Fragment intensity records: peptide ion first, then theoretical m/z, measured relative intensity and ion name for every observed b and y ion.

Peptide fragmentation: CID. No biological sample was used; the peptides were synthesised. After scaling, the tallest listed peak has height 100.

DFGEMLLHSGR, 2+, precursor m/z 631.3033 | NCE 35
232.140	5 <y2>;
263.103	10 <b2>;
319.172	27 <y3>;
320.124	10 <b3>;
341.703	2 <y6++>;
407.224	8 <y7++>;
449.167	13 <b4>;
456.231	71 <y4>;
472.221	7 <b8++>;
500.256	54 <y9++>;
544.247	3 <b10++>;
569.315	58 <y5>;
573.790	100 <y10++>;
580.207	12 <b5>;
682.399	43 <y6>;
693.291	23 <b6>;
806.375	17 <b7>;
813.440	43 <y7>;
942.483	5 <y8>;
943.434	23 <b8>;
999.504	21 <y9>;
1030.466	6 <b9>;
1087.488	2 <b10>

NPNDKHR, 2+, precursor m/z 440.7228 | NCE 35
175.119	21 <y1>;
212.103	6 <b2>;
278.154	2 <y4++>;
285.138	1 <b5++>;
312.178	49 <y2>;
326.146	9 <b3>;
335.175	42 <y5++>;
383.701	100 <y6++>;
555.300	16 <y4>;
569.268	20 <b5>;
669.343	10 <y5>;
706.327	3 <b6>;
766.395	2 <y6>

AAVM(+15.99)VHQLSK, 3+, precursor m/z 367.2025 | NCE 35
143.081	6 <b2>;
356.211	2 <y6++>;
429.729	9 <y7++>;
479.263	100 <y8++>;
514.781	16 <y9++>

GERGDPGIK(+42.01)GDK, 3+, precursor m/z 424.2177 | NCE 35
147.113	2 <y1>;
187.071	1 <b2>;
245.137	13 <y4++>;
258.114	7 <b5++>;
262.140	5 <y2>;
301.679	13 <y5++>;
306.640	10 <b6++>;
319.161	49 <y3>;
330.190	1 <y6++>;
335.151	29 <b7++>;
343.172	2 <b3>;
378.716	100 <y7++>;
391.693	75 <b8++>;
476.746	84 <b9++>;
489.267	86 <y4>;
505.257	7 <b10++>;
515.221	44 <b5>;
542.791	3 <y10++>;
562.770	4 <b11++>;
602.351	14 <y5>;
659.372	6 <y6>;
669.295	22 <b7>;
756.425	4 <y7>;
782.379	6 <b8>